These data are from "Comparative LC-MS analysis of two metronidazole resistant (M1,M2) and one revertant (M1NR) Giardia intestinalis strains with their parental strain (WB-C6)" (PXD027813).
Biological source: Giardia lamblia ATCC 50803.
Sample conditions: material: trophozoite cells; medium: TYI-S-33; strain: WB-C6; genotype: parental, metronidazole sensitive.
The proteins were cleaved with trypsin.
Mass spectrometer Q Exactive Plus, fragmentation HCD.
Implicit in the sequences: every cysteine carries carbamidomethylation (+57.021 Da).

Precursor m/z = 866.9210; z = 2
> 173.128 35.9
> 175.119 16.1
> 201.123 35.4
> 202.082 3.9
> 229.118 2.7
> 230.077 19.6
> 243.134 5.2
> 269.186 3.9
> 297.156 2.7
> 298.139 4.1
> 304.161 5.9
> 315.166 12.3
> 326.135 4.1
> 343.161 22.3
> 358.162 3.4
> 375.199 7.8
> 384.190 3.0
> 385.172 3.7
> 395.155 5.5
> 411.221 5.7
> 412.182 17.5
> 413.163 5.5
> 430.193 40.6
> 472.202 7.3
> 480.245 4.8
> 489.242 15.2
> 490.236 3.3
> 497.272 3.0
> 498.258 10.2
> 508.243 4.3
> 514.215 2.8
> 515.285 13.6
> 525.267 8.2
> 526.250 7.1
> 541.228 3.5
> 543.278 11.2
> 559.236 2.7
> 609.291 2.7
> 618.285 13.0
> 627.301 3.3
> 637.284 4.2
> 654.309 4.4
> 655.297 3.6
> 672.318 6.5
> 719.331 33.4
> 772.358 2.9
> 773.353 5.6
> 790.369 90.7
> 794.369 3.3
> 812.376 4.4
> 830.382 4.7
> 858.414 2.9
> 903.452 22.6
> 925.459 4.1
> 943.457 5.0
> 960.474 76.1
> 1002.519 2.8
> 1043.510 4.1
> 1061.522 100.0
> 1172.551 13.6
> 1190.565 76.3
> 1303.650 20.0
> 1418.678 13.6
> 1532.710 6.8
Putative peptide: SLNDLETGIATENAER [50%] or SLNDLETGLATENAER [50%]
Observed mass: 1731.827 Da
Peak annotations under the best match:
173.128	a2
175.119	y1
201.123	b2
202.082	ND-CO internal
229.118	DL internal
230.077	ND internal
243.134	LE internal
297.156	b3-H2O
298.139	b3-NH3
304.161	y2
315.166	b3
343.161	LND internal
358.162	DLE internal
375.199	y3
412.182	b4-H2O
413.163	b4-NH3
430.193	b4
472.202	NDLE internal
489.242	y4
515.285	a5
525.267	b5-H2O
526.250	b5-NH3
543.278	b5
618.285	y5
654.309	b6-H2O
655.297	b6-NH3
672.318	b6
719.331	y6
772.358	y7-H2O
790.369	y7
812.376	b8-H2O
830.382	b8
858.414	prec-NH3++
903.452	y8
925.459	b9-H2O
960.474	y9
1043.510	y10-H2O
1061.522	y10
1172.551	y11-H2O
1190.565	y11
1303.650	y12
1418.678	y13
1532.710	y14